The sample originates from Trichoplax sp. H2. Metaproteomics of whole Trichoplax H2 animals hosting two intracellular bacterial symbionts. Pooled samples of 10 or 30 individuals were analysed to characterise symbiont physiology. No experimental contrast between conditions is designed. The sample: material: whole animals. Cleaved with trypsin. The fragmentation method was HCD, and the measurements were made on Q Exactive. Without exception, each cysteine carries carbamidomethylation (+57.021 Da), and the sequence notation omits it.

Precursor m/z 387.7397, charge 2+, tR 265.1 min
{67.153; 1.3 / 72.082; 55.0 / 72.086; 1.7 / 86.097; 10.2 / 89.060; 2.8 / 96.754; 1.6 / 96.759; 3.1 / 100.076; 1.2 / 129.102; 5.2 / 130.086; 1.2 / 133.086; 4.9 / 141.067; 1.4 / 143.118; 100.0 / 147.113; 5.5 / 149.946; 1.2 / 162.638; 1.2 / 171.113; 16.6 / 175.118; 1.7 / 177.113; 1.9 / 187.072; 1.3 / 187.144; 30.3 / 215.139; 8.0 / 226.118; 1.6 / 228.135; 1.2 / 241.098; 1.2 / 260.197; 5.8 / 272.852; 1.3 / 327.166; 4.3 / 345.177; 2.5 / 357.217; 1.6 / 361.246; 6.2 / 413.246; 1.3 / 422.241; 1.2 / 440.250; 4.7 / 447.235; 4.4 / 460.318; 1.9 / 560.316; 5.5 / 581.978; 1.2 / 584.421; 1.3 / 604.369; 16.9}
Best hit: AVGSVTLK (0.99)
PTMs: none; Mass error: +0.2 ppm; Share of listed intensity explained: 83%; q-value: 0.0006; Residues the ladder does not order: A1-V2
Assignments: Imm-V (72.082), Imm-L/I (86.097), y1-H2O (129.102), y1-NH3 (130.086), a2 (143.118), y1 (147.113), b2 (171.113), int(TL-CO) (187.144), int(TL) (215.139), b3 (228.135), y2 (260.197), int(GSVT) (345.177), y3 (361.246), y4 (460.318), y6 (604.369)